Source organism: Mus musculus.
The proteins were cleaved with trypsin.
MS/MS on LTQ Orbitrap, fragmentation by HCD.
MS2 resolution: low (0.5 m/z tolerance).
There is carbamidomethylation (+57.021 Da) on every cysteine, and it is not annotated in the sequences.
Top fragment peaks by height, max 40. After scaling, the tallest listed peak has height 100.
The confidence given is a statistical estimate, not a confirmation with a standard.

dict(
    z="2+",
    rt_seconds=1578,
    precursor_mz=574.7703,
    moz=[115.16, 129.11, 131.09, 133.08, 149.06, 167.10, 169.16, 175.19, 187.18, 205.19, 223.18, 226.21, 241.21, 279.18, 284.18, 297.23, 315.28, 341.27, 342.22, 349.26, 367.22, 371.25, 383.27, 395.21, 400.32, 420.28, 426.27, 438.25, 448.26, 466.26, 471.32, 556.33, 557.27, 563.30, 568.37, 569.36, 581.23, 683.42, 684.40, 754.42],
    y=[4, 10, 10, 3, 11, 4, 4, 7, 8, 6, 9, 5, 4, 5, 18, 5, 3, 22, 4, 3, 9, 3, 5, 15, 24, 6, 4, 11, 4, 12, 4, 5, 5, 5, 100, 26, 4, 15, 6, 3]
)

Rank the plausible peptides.
(pyro)-QEGPADPAPQR
Match probability: 99%

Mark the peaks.
175.19: y1
400.32: y3
471.32: y4
568.37: y5
683.42: y6
754.42: y7
426.27: y8++
241.21: b2
395.21: b4
466.26: b5
581.23: b6
383.27: y3-NH3
223.18: b2-H2O
448.26: b5-H2O
563.30: b6-H2O
367.22: a4
438.25: a5
569.36: y5 M+1
684.40: y6 M+1